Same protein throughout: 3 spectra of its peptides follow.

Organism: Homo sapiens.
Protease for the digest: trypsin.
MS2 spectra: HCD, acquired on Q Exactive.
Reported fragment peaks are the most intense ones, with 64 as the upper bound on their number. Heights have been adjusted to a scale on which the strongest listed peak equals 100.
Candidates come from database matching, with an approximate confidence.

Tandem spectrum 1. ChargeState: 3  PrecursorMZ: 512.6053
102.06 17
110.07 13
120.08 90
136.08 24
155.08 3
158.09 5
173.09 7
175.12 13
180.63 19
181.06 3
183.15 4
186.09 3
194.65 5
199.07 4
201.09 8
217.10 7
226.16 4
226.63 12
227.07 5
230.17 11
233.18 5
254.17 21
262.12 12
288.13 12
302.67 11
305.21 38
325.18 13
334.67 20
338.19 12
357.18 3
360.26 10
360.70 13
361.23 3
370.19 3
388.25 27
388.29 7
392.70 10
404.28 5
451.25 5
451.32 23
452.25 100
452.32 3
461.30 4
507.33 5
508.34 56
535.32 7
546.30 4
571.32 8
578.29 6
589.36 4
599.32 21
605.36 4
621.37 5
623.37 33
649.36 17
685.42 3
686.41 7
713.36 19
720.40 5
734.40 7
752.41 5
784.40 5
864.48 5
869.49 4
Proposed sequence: [TMTpro]-M[Oxidation]FNAEN[Deamidated]GK[TMTpro] (prob. 0.99)
Annotated peaks:
  102.06 E immonium
  120.08 F immonium
  158.09 NA-CO internal
  173.09 AE-CO internal
  186.09 NA internal
  201.09 AE internal
  226.16 y1++
  262.12 FN internal
  305.21 whole tag
  451.32 y1
  452.25 b1
  508.34 y2
  535.32 b2-CH4SO
  571.32 a2
  599.32 b2
  605.36 y3-H2O
  623.37 y3
  649.36 b3-CH4SO
  713.36 b3
  720.40 b4-CH4SO
  734.40 y4-H2O
  752.41 y4
  784.40 b4

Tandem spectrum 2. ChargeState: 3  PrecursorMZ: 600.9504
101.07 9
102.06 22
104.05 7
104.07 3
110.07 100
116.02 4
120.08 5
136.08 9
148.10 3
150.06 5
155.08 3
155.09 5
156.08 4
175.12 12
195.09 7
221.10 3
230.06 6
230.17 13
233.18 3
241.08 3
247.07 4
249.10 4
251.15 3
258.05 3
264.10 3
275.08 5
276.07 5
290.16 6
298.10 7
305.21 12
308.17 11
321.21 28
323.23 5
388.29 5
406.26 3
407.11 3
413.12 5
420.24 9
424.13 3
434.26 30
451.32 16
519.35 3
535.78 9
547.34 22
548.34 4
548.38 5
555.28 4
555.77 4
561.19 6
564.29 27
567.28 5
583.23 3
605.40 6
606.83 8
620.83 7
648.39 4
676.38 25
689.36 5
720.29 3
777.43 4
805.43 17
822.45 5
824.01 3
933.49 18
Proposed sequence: [TMTpro]-ELEEQHGIHC[Carbamidomethyl]NM (prob. 0.99)
Annotated peaks:
  101.07 Q immonium
  102.06 E immonium
  104.05 M immonium
  110.07 H immonium
  150.06 y1
  195.09 HG internal
  247.07 y2-NH3
  251.15 IH internal
  264.10 y2
  275.08 C[Carbamidomethyl]N internal
  298.10 HC[Carbamidomethyl] internal
  305.21 whole tag
  308.17 HGI internal
  406.26 a1
  407.11 y3-NH3
  424.13 y3
  434.26 b1
  519.35 a2
  535.78 b6++
  547.34 b2
  555.28 b7-H2O++
  555.77 b7-NH3++
  561.19 y4
  564.29 b7++
  620.83 b8++
  648.39 a3
  676.38 b3
  689.36 b9++
  777.43 a4
  805.43 b4
  933.49 b5

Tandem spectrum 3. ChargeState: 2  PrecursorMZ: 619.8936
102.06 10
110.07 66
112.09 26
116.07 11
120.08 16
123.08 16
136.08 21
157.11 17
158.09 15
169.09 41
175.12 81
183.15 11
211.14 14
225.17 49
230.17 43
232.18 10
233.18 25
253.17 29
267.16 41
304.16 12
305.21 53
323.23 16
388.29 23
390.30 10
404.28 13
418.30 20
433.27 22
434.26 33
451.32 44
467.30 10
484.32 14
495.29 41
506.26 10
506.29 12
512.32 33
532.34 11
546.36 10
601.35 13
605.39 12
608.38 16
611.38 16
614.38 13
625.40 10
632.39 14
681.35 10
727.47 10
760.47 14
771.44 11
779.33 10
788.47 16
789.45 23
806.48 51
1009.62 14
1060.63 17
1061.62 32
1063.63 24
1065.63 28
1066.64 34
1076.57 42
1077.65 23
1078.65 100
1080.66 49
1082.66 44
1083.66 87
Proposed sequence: RLIELYK[TMTpro] (prob. 0.95)
Annotated peaks:
  102.06 E immonium
  112.09 R-NH3 immonium
  136.08 Y immonium
  253.17 b2-NH3
  305.21 whole tag
  451.32 y1
  484.32 a4
  495.29 b4-NH3
  512.32 b4
  608.38 b5-NH3
  611.38 parent-NH3++
  614.38 y2
  625.40 b5
  727.47 y3
  760.47 a6
  771.44 b6-NH3
  788.47 b6

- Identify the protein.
  Transaldolase (TALDO1, P37837).

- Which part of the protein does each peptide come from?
  RLIELYK (124-130), ELEEQHGIHCNM (155-166), MFNAENGK (330-337).

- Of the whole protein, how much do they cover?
  27 of its 337 residues (8%).